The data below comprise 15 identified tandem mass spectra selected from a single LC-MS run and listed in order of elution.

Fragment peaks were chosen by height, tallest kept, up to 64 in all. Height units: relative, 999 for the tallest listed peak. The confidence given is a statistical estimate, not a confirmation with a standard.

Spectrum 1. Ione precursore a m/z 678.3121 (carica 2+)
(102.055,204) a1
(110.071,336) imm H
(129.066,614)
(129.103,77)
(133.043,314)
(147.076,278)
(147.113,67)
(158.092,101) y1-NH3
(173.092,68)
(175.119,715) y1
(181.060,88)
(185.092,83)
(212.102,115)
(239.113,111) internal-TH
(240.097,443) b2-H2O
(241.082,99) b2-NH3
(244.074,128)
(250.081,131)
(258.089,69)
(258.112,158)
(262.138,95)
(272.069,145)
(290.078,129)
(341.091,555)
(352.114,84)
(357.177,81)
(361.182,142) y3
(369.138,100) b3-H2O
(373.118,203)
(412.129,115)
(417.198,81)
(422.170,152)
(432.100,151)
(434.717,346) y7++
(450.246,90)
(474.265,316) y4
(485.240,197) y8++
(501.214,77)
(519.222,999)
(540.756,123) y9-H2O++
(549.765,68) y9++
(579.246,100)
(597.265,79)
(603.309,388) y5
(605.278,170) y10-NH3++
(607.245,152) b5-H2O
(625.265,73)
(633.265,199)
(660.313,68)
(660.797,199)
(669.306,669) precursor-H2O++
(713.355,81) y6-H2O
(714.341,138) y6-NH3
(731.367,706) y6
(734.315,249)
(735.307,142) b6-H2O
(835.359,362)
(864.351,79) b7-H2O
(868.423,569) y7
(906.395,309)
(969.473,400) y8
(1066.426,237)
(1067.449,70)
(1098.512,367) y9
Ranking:
- EQETHQELADR: 99%

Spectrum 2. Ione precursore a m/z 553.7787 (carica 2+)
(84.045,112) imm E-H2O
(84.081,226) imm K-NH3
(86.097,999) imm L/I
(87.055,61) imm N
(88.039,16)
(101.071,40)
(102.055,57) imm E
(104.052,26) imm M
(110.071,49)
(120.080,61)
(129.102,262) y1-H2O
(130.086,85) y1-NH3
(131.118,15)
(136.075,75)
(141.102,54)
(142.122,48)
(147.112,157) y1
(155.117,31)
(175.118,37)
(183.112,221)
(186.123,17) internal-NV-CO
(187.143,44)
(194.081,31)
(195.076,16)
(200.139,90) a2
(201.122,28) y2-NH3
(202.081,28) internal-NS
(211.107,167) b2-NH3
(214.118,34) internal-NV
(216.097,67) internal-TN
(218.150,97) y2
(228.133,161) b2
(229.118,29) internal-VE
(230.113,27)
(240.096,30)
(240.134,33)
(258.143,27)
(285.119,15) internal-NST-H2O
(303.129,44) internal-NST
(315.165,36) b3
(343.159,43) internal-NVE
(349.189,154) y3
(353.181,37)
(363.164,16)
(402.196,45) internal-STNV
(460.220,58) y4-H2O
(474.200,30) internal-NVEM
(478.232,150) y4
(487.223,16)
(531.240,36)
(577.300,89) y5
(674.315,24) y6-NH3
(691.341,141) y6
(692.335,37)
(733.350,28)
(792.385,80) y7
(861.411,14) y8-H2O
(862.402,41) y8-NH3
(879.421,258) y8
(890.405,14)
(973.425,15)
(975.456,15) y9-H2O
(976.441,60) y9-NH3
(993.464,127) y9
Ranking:
- LNSTNVEMAK: 99%

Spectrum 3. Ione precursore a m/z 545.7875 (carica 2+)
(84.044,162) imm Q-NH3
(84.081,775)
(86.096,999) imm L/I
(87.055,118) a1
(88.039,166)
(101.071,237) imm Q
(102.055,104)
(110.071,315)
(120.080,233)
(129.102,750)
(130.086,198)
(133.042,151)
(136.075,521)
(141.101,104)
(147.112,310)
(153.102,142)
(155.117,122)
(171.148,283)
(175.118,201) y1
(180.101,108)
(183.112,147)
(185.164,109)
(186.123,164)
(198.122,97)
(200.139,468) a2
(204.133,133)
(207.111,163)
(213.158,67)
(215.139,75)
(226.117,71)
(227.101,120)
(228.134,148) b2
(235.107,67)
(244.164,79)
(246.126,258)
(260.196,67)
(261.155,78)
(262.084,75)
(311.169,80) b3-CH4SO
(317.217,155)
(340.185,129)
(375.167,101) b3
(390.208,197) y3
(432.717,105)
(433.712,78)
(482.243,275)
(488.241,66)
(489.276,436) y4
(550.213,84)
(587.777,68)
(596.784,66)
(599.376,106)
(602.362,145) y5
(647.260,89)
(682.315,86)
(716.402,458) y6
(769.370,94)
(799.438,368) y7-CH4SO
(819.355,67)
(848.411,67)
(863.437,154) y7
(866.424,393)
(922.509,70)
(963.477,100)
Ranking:
- NLM(ox)NIVQSR: 99%

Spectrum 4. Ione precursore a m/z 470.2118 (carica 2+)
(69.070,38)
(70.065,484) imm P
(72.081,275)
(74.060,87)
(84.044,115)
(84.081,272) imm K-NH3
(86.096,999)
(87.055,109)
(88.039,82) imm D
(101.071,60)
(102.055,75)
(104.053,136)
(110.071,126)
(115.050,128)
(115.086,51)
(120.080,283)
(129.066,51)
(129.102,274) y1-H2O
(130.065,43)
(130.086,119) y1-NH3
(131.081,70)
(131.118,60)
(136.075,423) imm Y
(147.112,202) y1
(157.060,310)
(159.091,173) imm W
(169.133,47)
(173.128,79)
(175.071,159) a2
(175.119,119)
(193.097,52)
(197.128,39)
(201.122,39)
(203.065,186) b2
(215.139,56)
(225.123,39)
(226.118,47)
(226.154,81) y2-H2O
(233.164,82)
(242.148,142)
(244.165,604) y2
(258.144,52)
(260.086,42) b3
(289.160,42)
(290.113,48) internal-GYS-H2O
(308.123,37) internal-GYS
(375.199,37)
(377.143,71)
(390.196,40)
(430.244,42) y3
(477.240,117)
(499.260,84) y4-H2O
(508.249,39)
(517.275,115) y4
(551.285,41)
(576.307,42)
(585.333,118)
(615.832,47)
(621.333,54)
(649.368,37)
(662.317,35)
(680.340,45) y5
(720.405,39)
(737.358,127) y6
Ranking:
- SDGYSWPK: 99%

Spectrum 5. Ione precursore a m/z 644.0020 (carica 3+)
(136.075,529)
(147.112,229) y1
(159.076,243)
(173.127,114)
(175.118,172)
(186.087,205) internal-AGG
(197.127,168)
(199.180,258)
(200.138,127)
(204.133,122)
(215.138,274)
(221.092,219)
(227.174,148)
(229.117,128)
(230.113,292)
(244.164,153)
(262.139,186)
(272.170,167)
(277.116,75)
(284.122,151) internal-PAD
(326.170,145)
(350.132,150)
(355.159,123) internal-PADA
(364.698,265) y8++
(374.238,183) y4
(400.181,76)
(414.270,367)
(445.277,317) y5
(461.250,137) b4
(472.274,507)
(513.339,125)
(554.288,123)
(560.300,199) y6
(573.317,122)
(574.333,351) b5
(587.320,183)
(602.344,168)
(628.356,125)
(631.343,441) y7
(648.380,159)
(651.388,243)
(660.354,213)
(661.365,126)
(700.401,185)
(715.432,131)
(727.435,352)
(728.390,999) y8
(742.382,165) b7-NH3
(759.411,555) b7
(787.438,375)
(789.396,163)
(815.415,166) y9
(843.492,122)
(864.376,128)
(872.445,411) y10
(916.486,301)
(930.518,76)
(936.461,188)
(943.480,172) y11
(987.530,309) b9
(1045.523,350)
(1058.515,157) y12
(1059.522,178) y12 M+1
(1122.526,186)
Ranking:
- KGQFIGQIDAGSPADAGGLK: 99%

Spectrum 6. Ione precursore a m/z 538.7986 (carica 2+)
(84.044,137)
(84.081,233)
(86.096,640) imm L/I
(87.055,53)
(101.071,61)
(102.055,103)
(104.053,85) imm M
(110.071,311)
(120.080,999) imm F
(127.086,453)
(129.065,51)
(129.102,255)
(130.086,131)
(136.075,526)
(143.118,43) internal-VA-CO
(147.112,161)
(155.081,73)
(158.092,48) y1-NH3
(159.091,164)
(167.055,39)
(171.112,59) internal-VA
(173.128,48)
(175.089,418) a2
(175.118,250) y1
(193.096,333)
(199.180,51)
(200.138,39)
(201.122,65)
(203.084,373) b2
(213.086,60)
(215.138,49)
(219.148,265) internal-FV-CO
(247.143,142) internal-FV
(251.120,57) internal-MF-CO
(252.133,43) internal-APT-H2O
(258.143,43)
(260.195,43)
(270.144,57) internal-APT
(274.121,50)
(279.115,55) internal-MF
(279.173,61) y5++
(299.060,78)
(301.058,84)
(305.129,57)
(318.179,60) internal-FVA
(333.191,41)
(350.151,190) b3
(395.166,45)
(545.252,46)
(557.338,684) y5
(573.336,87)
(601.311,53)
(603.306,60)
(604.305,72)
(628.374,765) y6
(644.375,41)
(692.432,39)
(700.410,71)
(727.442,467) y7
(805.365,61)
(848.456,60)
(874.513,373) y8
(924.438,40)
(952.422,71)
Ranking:
- AMFVAPTALR: 99%

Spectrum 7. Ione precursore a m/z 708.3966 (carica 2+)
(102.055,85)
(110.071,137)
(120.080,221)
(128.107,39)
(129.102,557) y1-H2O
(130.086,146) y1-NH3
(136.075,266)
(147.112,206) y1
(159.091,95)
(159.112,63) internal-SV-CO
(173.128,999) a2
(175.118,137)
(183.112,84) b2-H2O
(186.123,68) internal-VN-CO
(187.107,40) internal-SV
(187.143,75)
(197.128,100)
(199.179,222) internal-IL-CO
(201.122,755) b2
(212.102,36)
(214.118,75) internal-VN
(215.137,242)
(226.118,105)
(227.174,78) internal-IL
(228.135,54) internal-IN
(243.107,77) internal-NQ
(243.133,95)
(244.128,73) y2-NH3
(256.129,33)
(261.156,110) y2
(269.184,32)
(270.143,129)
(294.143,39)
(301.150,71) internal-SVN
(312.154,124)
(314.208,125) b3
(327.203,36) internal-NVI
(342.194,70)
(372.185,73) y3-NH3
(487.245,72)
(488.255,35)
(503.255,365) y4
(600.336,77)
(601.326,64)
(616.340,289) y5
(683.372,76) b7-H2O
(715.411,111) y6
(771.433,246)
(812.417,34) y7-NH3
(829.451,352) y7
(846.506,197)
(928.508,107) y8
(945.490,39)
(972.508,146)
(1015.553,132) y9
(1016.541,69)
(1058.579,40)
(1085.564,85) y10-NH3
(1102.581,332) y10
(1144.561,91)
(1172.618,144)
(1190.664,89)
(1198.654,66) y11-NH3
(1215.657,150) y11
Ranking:
- SILSSVNVINQNK: 99%

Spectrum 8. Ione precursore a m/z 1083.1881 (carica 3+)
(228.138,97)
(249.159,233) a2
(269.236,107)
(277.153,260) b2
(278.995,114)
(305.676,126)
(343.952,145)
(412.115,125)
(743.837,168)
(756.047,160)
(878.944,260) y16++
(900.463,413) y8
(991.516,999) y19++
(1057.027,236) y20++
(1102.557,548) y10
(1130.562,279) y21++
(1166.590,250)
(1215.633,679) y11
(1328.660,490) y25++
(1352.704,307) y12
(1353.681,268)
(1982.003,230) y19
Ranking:
- IYAEDPNNAFMPGAGPLHHLTTPEASQNVR: 90%

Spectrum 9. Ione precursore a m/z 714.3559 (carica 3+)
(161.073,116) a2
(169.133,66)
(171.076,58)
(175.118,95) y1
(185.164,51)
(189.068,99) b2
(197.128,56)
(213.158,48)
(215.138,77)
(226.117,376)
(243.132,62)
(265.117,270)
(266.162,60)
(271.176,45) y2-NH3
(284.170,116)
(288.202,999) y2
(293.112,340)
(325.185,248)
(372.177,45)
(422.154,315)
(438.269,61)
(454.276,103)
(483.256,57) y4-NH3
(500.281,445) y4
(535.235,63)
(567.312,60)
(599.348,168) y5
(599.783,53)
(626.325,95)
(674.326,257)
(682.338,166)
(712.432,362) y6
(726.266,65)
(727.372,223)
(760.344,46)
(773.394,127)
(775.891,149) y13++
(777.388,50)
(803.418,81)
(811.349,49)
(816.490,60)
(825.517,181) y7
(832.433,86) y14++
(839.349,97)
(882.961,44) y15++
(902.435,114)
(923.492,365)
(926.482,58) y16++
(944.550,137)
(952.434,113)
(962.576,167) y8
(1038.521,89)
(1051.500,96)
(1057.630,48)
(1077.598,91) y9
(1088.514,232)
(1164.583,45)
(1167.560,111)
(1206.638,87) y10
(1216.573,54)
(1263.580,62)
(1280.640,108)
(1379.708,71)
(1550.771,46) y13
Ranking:
- GMTSTLSEQEDHILVPDLR: 99%
Further peaks fit a co-eluting peptide: IEELGASLVVVGSR (2+), giving b2 243.132, b3 372.177, y8 816.490, y10 944.550, y11 1057.630

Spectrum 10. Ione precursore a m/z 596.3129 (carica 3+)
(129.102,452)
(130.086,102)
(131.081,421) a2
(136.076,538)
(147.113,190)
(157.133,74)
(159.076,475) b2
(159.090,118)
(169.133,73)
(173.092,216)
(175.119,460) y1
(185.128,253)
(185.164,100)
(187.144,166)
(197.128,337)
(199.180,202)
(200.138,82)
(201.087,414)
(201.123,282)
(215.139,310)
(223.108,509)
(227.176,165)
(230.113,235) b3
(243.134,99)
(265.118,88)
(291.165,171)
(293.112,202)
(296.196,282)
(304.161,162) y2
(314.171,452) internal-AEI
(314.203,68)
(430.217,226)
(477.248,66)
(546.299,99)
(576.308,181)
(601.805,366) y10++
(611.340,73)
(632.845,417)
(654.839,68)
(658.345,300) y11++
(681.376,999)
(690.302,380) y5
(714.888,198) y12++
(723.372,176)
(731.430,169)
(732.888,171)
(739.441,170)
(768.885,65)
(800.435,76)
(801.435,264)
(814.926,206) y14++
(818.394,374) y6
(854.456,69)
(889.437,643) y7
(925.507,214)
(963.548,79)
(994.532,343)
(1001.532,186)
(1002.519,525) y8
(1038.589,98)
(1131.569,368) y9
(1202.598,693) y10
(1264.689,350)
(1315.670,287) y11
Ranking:
- SAAEIIAELAKQEEER: 99%

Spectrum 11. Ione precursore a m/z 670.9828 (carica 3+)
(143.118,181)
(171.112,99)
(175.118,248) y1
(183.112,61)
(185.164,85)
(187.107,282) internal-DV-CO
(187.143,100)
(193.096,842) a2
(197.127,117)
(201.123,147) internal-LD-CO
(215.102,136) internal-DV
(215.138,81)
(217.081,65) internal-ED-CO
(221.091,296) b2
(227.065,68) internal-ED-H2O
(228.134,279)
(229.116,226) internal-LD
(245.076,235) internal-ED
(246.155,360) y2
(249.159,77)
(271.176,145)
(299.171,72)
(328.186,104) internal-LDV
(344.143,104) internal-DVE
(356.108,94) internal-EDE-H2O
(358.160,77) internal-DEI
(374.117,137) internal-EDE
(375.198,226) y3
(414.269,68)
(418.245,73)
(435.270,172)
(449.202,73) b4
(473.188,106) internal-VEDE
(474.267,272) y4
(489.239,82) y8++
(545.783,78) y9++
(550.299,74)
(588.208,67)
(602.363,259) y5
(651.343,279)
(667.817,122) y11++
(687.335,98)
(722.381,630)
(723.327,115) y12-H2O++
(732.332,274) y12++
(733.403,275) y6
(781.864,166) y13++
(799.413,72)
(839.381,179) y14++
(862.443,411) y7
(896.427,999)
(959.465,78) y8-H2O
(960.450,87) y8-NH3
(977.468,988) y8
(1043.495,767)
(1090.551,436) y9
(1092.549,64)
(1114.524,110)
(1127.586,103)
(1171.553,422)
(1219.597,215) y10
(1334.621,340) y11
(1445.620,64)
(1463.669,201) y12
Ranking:
- GYLDVEDEIDEMKVEAR: 99%

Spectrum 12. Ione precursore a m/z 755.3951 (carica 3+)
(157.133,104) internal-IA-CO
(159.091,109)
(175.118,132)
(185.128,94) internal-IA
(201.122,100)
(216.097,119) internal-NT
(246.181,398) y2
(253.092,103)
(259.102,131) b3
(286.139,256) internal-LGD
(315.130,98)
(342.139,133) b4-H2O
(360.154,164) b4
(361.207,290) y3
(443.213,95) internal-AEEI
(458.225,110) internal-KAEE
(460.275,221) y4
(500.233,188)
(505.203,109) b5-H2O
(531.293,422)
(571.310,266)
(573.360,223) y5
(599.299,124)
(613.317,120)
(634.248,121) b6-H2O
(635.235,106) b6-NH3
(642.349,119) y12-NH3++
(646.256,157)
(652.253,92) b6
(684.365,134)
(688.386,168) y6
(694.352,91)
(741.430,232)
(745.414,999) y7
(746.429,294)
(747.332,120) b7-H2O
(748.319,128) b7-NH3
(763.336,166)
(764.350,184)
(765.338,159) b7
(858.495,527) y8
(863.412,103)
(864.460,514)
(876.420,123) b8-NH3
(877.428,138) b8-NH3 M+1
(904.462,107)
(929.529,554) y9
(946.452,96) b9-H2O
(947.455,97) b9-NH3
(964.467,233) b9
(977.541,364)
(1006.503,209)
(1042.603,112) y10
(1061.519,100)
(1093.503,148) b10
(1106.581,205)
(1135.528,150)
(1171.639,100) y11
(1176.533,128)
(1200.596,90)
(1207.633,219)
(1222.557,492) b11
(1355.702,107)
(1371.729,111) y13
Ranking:
- SGNTYEIKAEEIALGDIVDVK: 99%

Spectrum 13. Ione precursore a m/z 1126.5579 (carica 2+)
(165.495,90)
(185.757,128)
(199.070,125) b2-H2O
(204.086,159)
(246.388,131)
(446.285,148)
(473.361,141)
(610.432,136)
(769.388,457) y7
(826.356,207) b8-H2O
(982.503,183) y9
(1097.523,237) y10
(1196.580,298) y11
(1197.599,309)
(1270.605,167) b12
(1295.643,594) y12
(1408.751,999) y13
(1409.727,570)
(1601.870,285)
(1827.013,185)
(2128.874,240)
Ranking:
- ESDGIDNIIVVDNVPEVGPDR: 90%

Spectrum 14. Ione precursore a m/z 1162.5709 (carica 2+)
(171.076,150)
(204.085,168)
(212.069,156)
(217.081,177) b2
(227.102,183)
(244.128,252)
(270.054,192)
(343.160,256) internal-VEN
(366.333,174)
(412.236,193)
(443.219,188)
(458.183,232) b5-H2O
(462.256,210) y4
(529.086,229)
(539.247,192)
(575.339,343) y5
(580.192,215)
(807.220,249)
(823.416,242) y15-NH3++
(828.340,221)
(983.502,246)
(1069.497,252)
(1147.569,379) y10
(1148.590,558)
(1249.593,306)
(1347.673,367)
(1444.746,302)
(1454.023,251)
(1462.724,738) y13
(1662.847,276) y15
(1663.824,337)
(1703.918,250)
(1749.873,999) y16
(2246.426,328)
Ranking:
- TDATSVSSLDTVENLTDIDSIK: 90%

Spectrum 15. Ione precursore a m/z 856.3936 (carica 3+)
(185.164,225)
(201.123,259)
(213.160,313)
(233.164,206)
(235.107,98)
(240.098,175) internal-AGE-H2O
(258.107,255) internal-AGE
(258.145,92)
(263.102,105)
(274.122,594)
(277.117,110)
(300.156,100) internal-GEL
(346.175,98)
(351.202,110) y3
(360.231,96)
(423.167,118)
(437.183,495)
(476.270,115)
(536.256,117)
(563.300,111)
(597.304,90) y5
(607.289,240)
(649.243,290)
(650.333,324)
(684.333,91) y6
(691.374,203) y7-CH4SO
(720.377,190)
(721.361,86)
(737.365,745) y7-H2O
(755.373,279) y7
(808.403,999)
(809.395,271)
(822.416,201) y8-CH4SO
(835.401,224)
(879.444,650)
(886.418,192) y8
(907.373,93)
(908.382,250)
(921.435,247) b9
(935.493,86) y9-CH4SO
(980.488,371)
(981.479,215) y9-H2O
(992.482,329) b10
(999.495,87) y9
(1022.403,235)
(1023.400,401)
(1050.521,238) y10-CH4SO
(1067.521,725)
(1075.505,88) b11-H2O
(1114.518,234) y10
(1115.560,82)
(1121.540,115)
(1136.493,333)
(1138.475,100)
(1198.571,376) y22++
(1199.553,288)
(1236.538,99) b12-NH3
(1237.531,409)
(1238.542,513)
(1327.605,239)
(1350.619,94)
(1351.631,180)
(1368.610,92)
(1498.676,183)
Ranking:
- NGELHAGEIATC(cam)SLDLMASM(ox)VGFK: 90%
Further peaks fit a co-eluting peptide: LC(cam)YVALDFEQEMSTAASSSSLEK (3+), giving b2 274.122, b3 437.183, y4 476.270, y5 563.300, b5 607.289, y6 650.333, b6 720.377, y8 808.403, b7 835.401, y9 879.444, y10 980.488, y11 1067.521, y13 1327.605, b11 1368.610

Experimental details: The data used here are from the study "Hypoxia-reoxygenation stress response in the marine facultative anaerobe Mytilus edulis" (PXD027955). Organism of origin: Mytilus edulis. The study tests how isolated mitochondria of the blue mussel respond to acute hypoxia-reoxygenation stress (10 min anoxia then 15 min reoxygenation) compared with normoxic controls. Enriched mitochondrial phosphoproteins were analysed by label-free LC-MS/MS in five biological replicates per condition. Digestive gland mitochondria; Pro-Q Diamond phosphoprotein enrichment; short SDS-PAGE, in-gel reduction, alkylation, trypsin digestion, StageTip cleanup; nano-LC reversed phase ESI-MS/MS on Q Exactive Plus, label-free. Conditions of this sample: material: digestive gland mitochondria; extract: phosphoprotein enrichment; treatment: hypoxia-reoxygenation (10 min anoxia, 15 min reoxygenation). Enzyme: trypsin.